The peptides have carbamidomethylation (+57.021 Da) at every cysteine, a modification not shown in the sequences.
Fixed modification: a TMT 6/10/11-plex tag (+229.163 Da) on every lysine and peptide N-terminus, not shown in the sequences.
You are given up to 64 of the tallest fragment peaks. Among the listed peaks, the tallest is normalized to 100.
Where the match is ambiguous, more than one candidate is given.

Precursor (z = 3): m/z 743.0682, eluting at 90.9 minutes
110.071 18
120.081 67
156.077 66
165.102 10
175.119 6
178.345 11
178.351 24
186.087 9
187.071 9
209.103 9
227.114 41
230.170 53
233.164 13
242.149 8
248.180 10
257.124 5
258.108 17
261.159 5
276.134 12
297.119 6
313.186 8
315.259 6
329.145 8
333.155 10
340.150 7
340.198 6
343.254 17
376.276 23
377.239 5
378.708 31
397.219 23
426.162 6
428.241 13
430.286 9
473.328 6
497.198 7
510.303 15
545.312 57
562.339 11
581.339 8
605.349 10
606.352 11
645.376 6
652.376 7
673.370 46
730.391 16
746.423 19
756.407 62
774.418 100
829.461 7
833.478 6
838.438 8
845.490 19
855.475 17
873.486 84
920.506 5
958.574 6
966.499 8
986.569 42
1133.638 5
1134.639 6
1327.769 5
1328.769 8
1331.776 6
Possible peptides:
#1 LSDQTVLFQGAGEAALGIAH [very high]
Error: -0.9 ppm | Matched intensity: 79% | Backbone bonds with an ion: 17 of 19 | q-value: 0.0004 | Source protein: NADP-dependent malic enzyme (Me1, P06801) | Position in protein: 292-311 | Precursor neutral mass: 2226.183 Da | Specificity: one end was not made by the enzyme
Assigned peaks: y1 = 156.08, y2 = 227.11, y3 = 340.20, y4 = 397.22, y5 = 510.30, y6 = 581.34, y7 = 652.38, y9 = 838.44, y11 = 966.50, b1 = 343.25, b2 = 430.29, b3 = 545.31, b4 = 673.37, b5 = 774.42, b6 = 873.49, b7 = 986.57, b8 = 1133.64, y2-H2O = 209.10, b5-H2O = 756.41, b6-H2O = 855.48, a1 = 315.26, a4 = 645.38, a5 = 746.42, a6 = 845.49, a7 = 958.57, internal-QG = 186.09, internal-GE = 187.07, internal-LF-CO = 233.16, internal-ALG = 242.15, internal-QGA = 257.12, internal-AGE = 258.11, internal-LF = 261.16, internal-FQ = 276.13, internal-AALG = 313.19, internal-AGEA = 329.15, internal-FQG = 333.16, imm(H) = 110.07, imm(F) = 120.08, intact tag = 230.17, b8+i = 1134.64

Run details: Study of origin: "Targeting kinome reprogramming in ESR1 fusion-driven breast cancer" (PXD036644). Species listed for the study: Homo sapiens and Mus musculus. Recorded for this sample: material: patient-derived xenograft tumor; clinical group: ER-positive breast cancer; fraction: 04. Digested with trypsin. Precursors were fragmented using HCD; instrument: LTQ Orbitrap.